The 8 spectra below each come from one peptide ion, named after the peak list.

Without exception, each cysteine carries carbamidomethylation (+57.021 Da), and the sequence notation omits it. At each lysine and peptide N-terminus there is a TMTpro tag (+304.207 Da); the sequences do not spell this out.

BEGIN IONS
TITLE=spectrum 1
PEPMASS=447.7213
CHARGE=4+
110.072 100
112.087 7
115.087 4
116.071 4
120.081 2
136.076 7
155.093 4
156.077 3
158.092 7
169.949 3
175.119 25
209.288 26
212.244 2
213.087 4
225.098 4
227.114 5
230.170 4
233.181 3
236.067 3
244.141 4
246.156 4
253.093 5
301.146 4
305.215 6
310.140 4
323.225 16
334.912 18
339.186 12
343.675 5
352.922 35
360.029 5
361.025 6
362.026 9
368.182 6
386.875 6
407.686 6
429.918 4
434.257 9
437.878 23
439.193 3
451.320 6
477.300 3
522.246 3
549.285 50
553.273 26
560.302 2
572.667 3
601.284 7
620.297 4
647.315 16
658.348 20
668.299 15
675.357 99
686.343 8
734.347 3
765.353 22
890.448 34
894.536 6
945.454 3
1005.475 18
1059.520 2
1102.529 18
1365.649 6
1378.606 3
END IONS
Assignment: EDHPDSRPPDYR
Probability correct: 0.99
Alternatives: none
Calculated mass: 1786.8559 Da | Error: +0.1 ppm | Measured neutral mass: 1786.856 Da
Fragment assignments: 110.07: imm. H; 112.09: imm. R-NH3; 136.08: imm. Y; 158.09: y1-NH3+; 175.12: y1+; 213.09: PD internal; 225.10: DH-CO internal; 244.14: SR internal; 253.09: DH internal; 305.22: tag ion; 310.14: PPD internal; 343.68: b3++; 368.18: y9+++; 434.26: b1+; 549.29: b2+; 553.27: PDSRP internal; 620.30: y10++; 647.32: y5+; 658.35: a3+; 686.34: b3+; 890.45: y7+; 1005.48: y8+; 1102.53: y9+

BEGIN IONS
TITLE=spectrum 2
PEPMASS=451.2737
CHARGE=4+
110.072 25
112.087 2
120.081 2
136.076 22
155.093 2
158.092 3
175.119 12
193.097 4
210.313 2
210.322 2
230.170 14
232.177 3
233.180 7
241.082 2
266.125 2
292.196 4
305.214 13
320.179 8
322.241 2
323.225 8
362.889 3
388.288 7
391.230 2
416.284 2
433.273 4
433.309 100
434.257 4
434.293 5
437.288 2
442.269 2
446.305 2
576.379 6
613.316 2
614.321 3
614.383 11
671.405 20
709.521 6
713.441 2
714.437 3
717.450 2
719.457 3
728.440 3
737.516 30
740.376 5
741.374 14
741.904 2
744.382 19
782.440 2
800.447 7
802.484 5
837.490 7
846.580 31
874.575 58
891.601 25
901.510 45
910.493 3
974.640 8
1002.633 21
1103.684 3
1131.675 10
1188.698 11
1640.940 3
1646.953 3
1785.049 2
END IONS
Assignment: KHQEGYK
Probability correct: 0.99
Alternatives: none
Calculated mass: 1801.0668 Da | Error: -0.6 ppm | Measured neutral mass: 1801.066 Da
Fragment assignments: 110.07: imm. H; 136.08: imm. Y; 266.13: HQ internal; 292.20: b2+++; 305.21: tag ion; 433.31: y1-H2O+; 434.29: y1-NH3+; 614.38: y2+; 671.41: y3+; 709.52: a1+; 737.52: b1+; 782.44: y4-H2O+; 800.45: y4+; 846.58: a2+; 874.58: b2+; 910.49: y5-H2O+; 974.64: a3+; 1002.63: b3+; 1103.68: a4+; 1131.68: b4+; 1188.70: b5+

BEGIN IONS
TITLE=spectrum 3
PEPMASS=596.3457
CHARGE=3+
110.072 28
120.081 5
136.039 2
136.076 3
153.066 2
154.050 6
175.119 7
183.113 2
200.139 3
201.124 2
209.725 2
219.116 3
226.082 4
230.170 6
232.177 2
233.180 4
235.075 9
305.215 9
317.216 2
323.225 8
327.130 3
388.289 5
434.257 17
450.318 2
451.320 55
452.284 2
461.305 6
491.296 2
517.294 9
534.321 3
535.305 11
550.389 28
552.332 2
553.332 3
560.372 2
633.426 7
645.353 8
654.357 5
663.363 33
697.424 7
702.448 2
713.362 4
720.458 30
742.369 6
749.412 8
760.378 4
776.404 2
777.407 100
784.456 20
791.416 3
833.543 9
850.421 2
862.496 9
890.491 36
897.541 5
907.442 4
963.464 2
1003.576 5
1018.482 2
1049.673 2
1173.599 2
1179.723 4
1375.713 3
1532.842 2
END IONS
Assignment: ETQNIISM[Oxidation]VK
Probability correct: 0.99
Alternatives: none
Calculated mass: 1786.0156 Da | Error: -0.2 ppm | Measured neutral mass: 1786.015 Da
Fragment assignments: 183.11: IS-H2O internal; 201.12: IS internal; 235.08: SM[Oxidation] internal; 305.22: tag ion; 434.26: b1+; 451.32: y1+; 517.29: b2-H2O+; 535.31: b2+; 550.39: y2+; 633.43: y3-CH4SO+; 645.35: b3-H2O+; 663.36: b3+; 697.42: y3+; 720.46: y4-CH4SO+; 749.41: a4+; 760.38: b4-NH3+; 777.41: b4+; 784.46: y4+; 833.54: y5-CH4SO+; 862.50: a5+; 890.49: b5+; 897.54: y5+; 1003.58: b6+

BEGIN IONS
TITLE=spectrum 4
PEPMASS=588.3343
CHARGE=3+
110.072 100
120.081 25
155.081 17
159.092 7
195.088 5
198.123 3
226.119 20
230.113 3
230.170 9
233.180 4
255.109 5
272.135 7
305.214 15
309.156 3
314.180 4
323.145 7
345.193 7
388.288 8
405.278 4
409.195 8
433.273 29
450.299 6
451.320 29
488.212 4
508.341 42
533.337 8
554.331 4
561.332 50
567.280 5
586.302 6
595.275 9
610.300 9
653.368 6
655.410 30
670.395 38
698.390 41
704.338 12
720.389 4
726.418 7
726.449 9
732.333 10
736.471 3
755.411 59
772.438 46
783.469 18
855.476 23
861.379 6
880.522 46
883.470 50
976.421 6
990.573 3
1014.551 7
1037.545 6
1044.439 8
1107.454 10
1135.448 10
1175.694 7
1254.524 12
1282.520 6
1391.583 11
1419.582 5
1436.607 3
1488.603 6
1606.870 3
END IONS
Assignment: QQHGQPGAFGK
Probability correct: 0.99
Alternatives: none
Calculated mass: 1761.9771 Da | Error: +2.2 ppm | Measured neutral mass: 1761.981 Da
Fragment assignments: 110.07: imm. H; 120.08: imm. F; 155.08: PG internal; 195.09: HG internal; 198.12: QP-CO internal; 226.12: QP internal; 305.21: tag ion; 323.15: QHG internal; 405.28: a1+; 433.27: b1+; 451.32: y1+; 508.34: y2+; 533.34: a2+; 561.33: b2+; 655.41: y3+; 670.40: a3+; 698.39: b3+; 726.45: y4+; 755.41: b4+; 783.47: y5+; 855.48: a5+; 880.52: y6+; 883.47: b5+; 1037.55: b7+

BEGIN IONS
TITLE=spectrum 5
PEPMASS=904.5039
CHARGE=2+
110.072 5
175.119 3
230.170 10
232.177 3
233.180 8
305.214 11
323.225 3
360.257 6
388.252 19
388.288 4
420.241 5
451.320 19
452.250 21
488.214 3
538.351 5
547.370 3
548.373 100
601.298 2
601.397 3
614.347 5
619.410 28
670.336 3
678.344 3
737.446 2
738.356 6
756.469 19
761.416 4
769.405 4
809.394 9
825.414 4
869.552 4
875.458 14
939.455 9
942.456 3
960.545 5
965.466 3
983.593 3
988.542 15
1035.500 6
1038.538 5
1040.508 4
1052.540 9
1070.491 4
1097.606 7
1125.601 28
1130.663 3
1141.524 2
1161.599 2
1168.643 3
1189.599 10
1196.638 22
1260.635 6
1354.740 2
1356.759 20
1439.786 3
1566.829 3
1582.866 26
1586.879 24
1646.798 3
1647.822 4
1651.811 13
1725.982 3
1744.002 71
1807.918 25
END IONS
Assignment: M[Oxidation]PEFNIHAPK
Probability correct: 0.99
Alternatives: none
Calculated mass: 1806.9948 Da | Error: -0.8 ppm | Measured neutral mass: 1806.993 Da
Fragment assignments: 110.07: imm. H; 305.21: tag ion; 451.32: y1+; 452.25: b1+; 488.21: PEFN internal; 548.37: y2+; 601.30: PEFNI internal; 601.40: y3-H2O+; 614.35: b3-CH4SO+; 619.41: y3+; 670.34: b9-H2O++; 678.34: b3+; 738.36: PEFNIH internal; 756.47: y4+; 761.42: b4-CH4SO+; 825.41: b4+; 869.55: y5+; 875.46: b5-CH4SO+; 939.46: b5+; 983.59: y6+; 988.54: b6-CH4SO+; 1052.54: b6+; 1125.60: b7-CH4SO+; 1130.66: y7+; 1161.60: a7+; 1189.60: b7+; 1196.64: b8-CH4SO+; 1260.64: b8+; 1356.76: y9+

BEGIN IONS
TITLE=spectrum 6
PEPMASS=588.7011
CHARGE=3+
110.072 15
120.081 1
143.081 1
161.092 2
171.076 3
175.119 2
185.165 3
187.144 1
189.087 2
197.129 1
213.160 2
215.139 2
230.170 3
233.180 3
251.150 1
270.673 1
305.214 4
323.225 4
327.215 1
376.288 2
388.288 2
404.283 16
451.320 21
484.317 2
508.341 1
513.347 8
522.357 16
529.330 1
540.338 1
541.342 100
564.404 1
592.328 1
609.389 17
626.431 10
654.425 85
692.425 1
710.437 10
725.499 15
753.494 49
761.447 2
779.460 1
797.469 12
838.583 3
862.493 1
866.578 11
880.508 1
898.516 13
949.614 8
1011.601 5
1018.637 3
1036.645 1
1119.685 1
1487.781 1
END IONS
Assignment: VHLVITSTSAK
Probability correct: 0.99
Alternatives: none
Calculated mass: 1763.0802 Da | Error: +0.7 ppm | Measured neutral mass: 1763.081 Da
Fragment assignments: 110.07: imm. H; 161.09: TS-CO internal; 171.08: TS-H2O internal; 185.17: LV-CO internal; 187.14: IT-CO internal; 189.09: TS internal; 197.13: IT-H2O internal; 213.16: LV internal; 215.14: IT internal; 251.15: HL internal; 305.21: tag ion; 376.29: a1+; 404.28: b1+; 451.32: y1+; 484.32: b6++; 513.35: a2+; 522.36: y2+; 541.34: b2+; 609.39: y3+; 626.43: a3+; 654.43: b3+; 692.43: y4-H2O+; 710.44: y4+; 725.50: a4+; 753.49: b4+; 779.46: y5-H2O+; 797.47: y5+; 838.58: a5+; 866.58: b5+; 880.51: y6-H2O+; 898.52: y6+; 949.61: b6-H2O+; 1011.60: y7+; 1036.65: b7-H2O+

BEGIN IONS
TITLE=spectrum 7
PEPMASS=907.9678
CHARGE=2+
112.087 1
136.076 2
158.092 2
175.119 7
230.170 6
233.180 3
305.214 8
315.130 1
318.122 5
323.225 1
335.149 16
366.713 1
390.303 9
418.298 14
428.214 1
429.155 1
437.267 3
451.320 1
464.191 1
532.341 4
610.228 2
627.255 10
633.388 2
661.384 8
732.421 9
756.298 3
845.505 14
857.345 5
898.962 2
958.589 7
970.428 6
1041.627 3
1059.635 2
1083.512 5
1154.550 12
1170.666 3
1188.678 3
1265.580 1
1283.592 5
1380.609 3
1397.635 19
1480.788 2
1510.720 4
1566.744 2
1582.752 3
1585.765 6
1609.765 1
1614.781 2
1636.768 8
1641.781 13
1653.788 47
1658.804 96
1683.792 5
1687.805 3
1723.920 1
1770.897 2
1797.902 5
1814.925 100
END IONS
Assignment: INEALLTEYECR
Probability correct: 0.99
Alternatives: none
Calculated mass: 1813.9205 Da | Error: +0.3 ppm | Measured neutral mass: 1813.921 Da
Fragment assignments: 112.09: imm. R-NH3; 136.08: imm. Y; 158.09: y1-NH3+; 175.12: y1+; 305.21: tag ion; 315.13: NEA internal; 318.12: y2-NH3+; 335.15: y2+; 390.30: a1+; 418.30: b1+; 428.21: NEAL internal; 464.19: y3+; 532.34: b2+; 610.23: y4-NH3+; 627.26: y4+; 633.39: a3+; 661.38: b3+; 732.42: b4+; 756.30: y5+; 845.51: b5+; 857.35: y6+; 898.96: parent-H2O++; 958.59: b6+; 970.43: y7+; 1041.63: b7-H2O+; 1059.64: b7+; 1083.51: y8+; 1154.55: y9+; 1170.67: b8-H2O+; 1188.68: b8+; 1265.58: y10-H2O+; 1283.59: y10+; 1380.61: y11-NH3+; 1397.64: y11+; 1480.79: b10+; 1814.93: parent+

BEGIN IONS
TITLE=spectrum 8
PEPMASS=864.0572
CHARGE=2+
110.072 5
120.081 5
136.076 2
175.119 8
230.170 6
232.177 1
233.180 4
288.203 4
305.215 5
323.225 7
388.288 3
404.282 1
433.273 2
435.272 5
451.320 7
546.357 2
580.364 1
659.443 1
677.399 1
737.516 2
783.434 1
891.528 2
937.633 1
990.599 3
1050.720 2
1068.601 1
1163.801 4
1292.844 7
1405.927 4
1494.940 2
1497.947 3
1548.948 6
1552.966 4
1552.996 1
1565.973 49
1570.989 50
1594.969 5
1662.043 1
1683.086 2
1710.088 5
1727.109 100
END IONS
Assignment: KVTILELFR
Probability correct: 0.90
Alternatives: none
Calculated mass: 1726.1002 Da | Error: -0.2 ppm | Measured neutral mass: 1726.100 Da
Fragment assignments: 120.08: imm. F; 175.12: y1+; 305.22: tag ion; 435.27: y3+; 677.40: y5+; 737.52: b1+; 891.53: y7+; 937.63: b3+; 990.60: y8+; 1050.72: b4+; 1163.80: b5+; 1292.84: b6+; 1405.93: b7+; 1553.00: b8+; 1727.11: parent+

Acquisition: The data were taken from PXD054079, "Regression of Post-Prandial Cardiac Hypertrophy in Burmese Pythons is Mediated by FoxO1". Sample species: Python bivittatus. The proteins underwent trypsin digestion. Acquisition was done on Q Exactive HF-X. Multiply charged fragments may be listed at their singly charged m/z, since the data were charge-deconvoluted.